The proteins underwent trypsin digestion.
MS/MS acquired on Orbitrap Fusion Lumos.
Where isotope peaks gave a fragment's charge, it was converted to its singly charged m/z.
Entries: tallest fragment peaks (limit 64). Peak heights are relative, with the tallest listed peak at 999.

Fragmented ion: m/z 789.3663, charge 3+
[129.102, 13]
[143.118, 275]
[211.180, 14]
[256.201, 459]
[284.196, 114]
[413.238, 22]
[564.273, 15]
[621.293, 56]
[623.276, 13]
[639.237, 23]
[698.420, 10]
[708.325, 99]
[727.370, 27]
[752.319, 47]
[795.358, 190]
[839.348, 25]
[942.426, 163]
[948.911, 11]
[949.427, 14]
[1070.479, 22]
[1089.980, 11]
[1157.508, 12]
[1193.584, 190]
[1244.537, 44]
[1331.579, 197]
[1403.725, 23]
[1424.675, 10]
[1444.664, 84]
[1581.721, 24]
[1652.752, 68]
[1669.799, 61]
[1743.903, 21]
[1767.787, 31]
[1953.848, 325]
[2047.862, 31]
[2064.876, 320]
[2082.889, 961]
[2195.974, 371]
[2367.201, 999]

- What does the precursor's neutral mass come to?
  2365.077 Da, found by subtracting 1.00728 from the m/z and multiplying the difference by 3.

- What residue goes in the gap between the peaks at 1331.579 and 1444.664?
  A difference of 113.085 is observed; it matches leucine or isoleucine (L/I), residue mass 113.084.

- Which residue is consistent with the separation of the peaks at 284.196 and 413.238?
  Subtraction gives 129.042, which matches the residue mass of glutamate (E) (129.043).

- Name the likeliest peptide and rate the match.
  (cam)-LLEGEDAHLSSSQFSSGSQSSR, probability 0.85; or something else, probability 0.15

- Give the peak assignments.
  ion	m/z
y20	2082.889
a2	256.201
y21	2195.974
y19	1953.848
y20-H2O	2064.876
a1	143.118
y13	1331.579
y8	795.358
y9	942.426
b2	284.196
y7	708.325
y14	1444.664
y16	1652.752
y6	621.293
y12	1244.537
y17	1767.787
y15	1581.721
b3	413.238
y10	1070.479
y5	564.273
y11	1157.508
y18++	948.911
y21-NH3++	1089.980

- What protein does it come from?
  Keratin, type I cytoskeletal 14 (KRT14, P02533, Homo sapiens), residues 418 to 439 (not unique: other genes encoding it, 1).

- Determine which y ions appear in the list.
  y5, y6, y7, y8, y9, y10, y11, y12, y13, y14, y15, y16, y17, y18, y19, y20 and y21.